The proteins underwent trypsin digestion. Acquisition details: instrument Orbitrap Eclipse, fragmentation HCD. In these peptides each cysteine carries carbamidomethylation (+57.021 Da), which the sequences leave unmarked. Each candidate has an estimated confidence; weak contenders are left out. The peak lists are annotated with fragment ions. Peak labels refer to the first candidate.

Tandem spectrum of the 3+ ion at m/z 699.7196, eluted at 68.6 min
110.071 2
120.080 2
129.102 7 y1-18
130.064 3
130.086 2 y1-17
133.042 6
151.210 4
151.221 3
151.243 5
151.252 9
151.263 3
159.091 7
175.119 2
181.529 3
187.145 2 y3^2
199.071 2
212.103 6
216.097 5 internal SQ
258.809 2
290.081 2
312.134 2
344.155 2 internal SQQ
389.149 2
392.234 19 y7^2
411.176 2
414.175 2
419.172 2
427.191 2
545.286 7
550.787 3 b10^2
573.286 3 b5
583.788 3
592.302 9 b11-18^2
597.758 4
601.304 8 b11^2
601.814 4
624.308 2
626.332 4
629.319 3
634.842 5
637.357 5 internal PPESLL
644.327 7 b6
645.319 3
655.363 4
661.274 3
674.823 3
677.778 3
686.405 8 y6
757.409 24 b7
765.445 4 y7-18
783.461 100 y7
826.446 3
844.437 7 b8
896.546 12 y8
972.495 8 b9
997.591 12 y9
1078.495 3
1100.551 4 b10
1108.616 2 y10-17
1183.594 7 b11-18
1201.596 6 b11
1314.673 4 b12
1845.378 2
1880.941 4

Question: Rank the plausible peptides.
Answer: KSIEDAISQQTLPPESLLK - very high, 99%

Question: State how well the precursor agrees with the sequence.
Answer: The calculated m/z is 699.7194, so the error is +0.2 ppm.